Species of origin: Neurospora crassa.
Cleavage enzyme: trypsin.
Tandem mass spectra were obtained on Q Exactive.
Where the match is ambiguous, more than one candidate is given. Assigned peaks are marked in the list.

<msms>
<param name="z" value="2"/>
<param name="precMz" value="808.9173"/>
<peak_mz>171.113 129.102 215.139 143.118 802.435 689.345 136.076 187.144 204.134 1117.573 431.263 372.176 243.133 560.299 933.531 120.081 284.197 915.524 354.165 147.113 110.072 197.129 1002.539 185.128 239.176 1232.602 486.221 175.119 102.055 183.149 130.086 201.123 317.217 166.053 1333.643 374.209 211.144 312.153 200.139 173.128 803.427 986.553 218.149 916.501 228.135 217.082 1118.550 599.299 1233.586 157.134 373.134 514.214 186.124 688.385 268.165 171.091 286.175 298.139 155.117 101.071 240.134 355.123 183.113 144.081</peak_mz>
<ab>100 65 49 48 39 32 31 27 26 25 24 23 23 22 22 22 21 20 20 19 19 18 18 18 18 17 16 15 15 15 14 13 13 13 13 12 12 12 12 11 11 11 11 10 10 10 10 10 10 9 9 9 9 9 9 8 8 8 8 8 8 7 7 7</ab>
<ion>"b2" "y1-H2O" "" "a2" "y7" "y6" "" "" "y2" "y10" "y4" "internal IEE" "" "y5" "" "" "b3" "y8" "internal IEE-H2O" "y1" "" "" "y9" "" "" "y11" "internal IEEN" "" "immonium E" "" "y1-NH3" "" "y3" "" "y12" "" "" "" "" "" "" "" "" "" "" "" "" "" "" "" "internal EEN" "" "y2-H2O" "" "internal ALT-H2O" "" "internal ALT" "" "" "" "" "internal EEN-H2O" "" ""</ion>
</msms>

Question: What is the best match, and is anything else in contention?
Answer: VALTDN[Deamidated]SIIEENLGK [99%]

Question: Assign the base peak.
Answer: Peak m/z 171.113 -> b2: the first 2 residues (VA), charge 1+.